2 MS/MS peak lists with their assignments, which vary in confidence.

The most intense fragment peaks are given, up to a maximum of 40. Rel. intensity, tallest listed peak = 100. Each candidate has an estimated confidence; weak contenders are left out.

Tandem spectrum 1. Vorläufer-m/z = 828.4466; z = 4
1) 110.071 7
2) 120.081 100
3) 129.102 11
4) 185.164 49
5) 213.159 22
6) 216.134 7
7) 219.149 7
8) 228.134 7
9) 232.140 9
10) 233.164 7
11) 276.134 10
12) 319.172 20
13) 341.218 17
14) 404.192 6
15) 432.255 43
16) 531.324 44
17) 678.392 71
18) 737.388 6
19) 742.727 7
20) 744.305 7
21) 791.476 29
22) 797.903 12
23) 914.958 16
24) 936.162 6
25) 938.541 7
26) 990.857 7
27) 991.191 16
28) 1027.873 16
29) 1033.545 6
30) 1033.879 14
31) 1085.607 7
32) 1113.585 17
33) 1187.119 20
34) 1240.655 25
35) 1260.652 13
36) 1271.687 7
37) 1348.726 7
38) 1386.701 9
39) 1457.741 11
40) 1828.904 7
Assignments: 232.140 [y2+ +GR], 319.172 [y3+ +S], 432.255 [y4+ +L], 531.324 [y5+ +V], 678.392 [y6+ +F], 791.476 [y7+ +L], 938.541 [y8+ +F], 1085.607 [y9+ +F], 1271.687 [y11+ +AD], 1386.701 [y12+ +D], 1457.741 [y13+ +A], 797.903 [y14++ +H], 1828.904 [y16+ +PH], 914.958 [y16++], 1240.655 [y22++], 990.857 [y26+++], 1033.545 [y27+++ +Q], 213.159 [b2+ +IV], 341.218 [b3+ +Q], 1113.585 [b20++], 742.727 [b20+++], 1187.119 [b21++ +F], 1260.652 [b22++ +F], 185.164 [a2+], 216.134 [internal SK], 228.134 [internal VQ], 276.134 [internal QF], 404.192 [internal QFQ], 110.071 [immonium H], 120.081 [immonium F], 991.191 [y26+++ iso1], 1033.879 [y27+++ iso1]
ID: IVQFQSKPNTILLPHHADADFFLFVLSGR (confidence 0.75)

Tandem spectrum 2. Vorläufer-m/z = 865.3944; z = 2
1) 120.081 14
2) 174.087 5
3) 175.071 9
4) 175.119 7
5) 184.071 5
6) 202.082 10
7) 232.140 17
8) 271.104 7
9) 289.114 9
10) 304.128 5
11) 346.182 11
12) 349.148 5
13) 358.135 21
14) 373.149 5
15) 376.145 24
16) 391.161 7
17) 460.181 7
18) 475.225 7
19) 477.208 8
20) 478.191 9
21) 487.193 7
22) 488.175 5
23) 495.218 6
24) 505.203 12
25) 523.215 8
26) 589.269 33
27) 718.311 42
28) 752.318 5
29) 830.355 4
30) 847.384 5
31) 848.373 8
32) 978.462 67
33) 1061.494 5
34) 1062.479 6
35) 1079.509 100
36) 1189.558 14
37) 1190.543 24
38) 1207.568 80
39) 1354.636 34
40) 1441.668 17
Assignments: 175.119 [y1+ +R], 232.140 [y2+ +G], 475.225 [y4+ +QN(deam)], 589.269 [y5+ +N], 718.311 [y6+ +E], 978.462 [y8+ +LF], 1079.509 [y9+ +T], 1207.568 [y10+ +Q], 1354.636 [y11+ +F], 1441.668 [y12+ +S], 175.071 [b2+ +SS], 289.114 [b3+ +N], 376.145 [b4+ +S], 523.215 [b5+ +F], 752.318 [b7+ +QT], 1061.494 [y9-H2O+], 1062.479 [y9-NH3+], 1189.558 [y10-H2O+], 1190.543 [y10-NH3+], 271.104 [b3-H2O+], 358.135 [b4-H2O+], 505.203 [b5-H2O+], 848.373 [b8-NH3+], 495.218 [a5+], 174.087 [internal SN-CO], 184.071 [internal SN-H2O], 202.082 [internal SN], 349.148 [internal NSF], 373.149 [internal FEN-H2O], 391.161 [internal FEN], 477.208 [internal NSFQ], 120.081 [immonium F]
ID: SSNSFQTLFENQN(deam)GR (confidence 0.50); else SSNSFQTLFENQ(deam)NGR (confidence 0.45)

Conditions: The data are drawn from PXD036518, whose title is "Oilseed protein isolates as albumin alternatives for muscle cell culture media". Sample details: organism: Glycine max; material: soybean protein isolate; extract: alkaline extraction, acid precipitation, soluble at pH 7.2, ultrafiltration 3 kDa. Protease used: trypsin. MS/MS on Orbitrap Exploris 480, fragmentation by HCD.